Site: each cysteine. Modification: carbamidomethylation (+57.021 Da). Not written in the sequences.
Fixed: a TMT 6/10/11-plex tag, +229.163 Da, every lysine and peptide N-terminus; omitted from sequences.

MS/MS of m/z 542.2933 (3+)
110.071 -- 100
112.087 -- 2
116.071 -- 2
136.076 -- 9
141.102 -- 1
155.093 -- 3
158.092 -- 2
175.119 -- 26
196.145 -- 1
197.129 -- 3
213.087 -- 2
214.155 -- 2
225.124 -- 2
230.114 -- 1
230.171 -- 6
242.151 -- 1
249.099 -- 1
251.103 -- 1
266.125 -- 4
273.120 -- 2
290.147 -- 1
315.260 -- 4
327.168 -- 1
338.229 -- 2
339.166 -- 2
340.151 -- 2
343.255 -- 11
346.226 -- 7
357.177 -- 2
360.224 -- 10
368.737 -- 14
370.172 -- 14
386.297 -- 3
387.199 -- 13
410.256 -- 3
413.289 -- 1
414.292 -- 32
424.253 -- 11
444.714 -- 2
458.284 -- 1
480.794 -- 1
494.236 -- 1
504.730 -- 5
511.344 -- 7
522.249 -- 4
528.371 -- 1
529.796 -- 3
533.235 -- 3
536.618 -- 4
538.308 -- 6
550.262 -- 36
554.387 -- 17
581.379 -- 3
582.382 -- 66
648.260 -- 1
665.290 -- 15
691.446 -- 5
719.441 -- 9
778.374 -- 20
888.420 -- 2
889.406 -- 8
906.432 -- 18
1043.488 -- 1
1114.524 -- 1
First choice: LAPAHQLDYPDR, 0.99
Modifications: only the fixed ones; Molecular formula: C70[13C]4H114N19[15N]O21; Theoretical neutral mass: 1623.8572 Da; Precursor error: +0.5 ppm; Intensity explained: 89%; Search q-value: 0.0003; Protein: Methyltransferase type 11 domain-containing protein (Synpcc7942_0496, Q31QZ1); Protein positions: 118-129; Taxon: Synechococcus elongatus; Observed mass: 1623.858 Da; Residues the ladder does not order: none
Marked peaks: 110.071 (imm H) | 582.382 (b4) | 550.262 (y4) | 414.292 (b2) | 175.119 (y1) | 778.374 (y6) | 906.432 (y7) | 554.387 (a4) | 665.290 (y5) | 370.172 (y3-NH3) | 387.199 (y3) | 424.253 (b6++) | 343.255 (b1) | 360.224 (b5++) | 136.076 (imm Y) | 719.441 (b5) | 889.406 (y7-NH3) | 511.344 (b3) | 230.171 (whole tag) | 538.308 (b8++) | 691.446 (a5) | 315.260 (a1) | 266.125 (int(HQ)) | 536.618 (precursor-NH3+++) | 522.249 (y8++) | 533.235 (y4-NH3) | 386.297 (a2) | 529.796 (b8-NH3++) | 213.087 (int(PD)) | 273.120 (y2-NH3) | 444.714 (y7-H2O++) | 158.092 (y1-NH3) | 112.087 (imm R-NH3) | 888.420 (y7-H2O) | 214.155 (int(QL-CO)) | 357.177 (int(QLD)) | 290.147 (y2) | 1043.488 (y8) | 1114.524 (y9) | 480.794 (b7++) | 648.260 (y5-NH3) | 242.151 (int(QL)) | 494.236 (int(HQLD))

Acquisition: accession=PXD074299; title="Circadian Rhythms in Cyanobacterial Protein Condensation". Biological source: Synechococcus elongatus PCC 7942 = FACHB-805. The sample: strain: PCC 7942; time: dawn; extract: insoluble pellet fraction. The digesting enzyme was trypsin. Which instrument and fragmentation? Orbitrap Fusion Lumos and HCD.